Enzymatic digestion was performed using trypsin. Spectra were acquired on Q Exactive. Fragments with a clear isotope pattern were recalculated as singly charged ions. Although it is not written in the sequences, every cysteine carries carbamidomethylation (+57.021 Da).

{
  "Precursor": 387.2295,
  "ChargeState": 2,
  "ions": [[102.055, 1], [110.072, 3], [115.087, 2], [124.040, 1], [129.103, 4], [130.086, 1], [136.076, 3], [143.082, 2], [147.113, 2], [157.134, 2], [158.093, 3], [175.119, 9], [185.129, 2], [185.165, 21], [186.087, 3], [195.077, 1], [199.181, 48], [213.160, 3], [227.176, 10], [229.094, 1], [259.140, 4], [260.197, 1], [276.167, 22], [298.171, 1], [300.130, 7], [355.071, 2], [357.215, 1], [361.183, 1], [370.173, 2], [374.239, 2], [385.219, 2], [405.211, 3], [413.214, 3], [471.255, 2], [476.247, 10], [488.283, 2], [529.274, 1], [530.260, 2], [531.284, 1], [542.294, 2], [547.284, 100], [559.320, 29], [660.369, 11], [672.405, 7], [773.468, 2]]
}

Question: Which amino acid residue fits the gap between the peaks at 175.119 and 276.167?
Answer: They sit 101.048 apart, and that matches threonine (T) (residue mass 101.048).

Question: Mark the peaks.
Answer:
175.12  y1 +R
276.17  y2 +T
405.21  y3 +E
476.25  y4 +A
547.28  y5 +A
660.37  y6 +I
227.18  b2 +LI
158.09  y1-17
259.14  y2-17
529.27  y5-18
530.26  y5-17
199.18  a2
115.09  int(AA-28)
143.08  int(AA)
157.13  int(IA-28)
185.13  int(IA)
102.06  immonium E

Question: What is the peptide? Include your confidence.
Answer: LIAAETR
Match confidence: near certain, 99%

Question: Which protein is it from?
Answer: 40S ribosomal protein S4 (Tb11.02.1085, Q386F2), residues 254 to 260.

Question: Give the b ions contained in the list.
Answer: b2.

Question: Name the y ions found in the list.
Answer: y1, y2, y3, y4, y5 and y6.